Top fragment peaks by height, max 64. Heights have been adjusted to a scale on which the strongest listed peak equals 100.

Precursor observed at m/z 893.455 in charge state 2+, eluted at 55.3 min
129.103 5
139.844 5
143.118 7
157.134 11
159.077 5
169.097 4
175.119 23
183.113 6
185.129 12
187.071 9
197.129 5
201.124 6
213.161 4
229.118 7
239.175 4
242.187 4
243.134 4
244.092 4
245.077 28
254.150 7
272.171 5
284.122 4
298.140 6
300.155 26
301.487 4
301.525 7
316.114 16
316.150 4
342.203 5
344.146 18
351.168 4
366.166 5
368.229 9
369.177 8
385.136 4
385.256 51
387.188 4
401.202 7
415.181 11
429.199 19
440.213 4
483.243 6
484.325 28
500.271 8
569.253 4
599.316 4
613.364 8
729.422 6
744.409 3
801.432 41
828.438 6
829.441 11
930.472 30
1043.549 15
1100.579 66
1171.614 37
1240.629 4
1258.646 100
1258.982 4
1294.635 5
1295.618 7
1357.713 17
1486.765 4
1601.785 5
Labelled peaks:
mz,ion
175.119,y(1)+
385.256,y(3)+
484.325,y(4)+
613.364,y(5)+
744.409,y(6)+
801.432,y(7)+
930.472,y(8)+
1043.549,y(9)+
1100.579,y(10)+
1171.614,y(11)+
1258.646,y(12)+
1357.713,y(13)+
1486.765,y(14)+
1601.785,y(15)+
185.129,b(2)+
300.155,b(3)+
429.199,b(4)+
368.229,y(3)-NH3+
1240.629,y(12)-H2O+
157.134,a(2)+
401.202,a(4)+
159.077,SA internal
187.071,AD internal
197.129,VP internal
201.124,EV-CO internal
229.118,EV internal
243.134,LE internal
245.077,DE internal
298.140,EVS-H2O internal
316.114,ADE internal
316.150,EVS internal
344.146,DEV internal
387.188,EVSA internal
415.181,ADEV internal
Candidate: LADEVSAGLEGMEVPLR
Match confidence: 99%
PTMs: none
Molecular formula: C76H128N20O27S
Monoisotopic mass: 1784.8978 Da
Bonds covered: 14 of 16
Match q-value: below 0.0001
From protein: 4-hydroxy-3-methylbut-2-en-1-yl diphosphate synthase (flavodoxin) (ispG, A0ABY6IEX4)
Species: Streptomyces peucetius
Order taken from the database: L1-A2, P15-L16

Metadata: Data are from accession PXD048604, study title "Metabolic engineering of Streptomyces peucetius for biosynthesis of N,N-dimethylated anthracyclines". The material is from Streptomyces peucetius subsp. caesius. Protease used: trypsin. The measurements used Q Exactive HF as the mass spectrometer and HCD for fragmentation.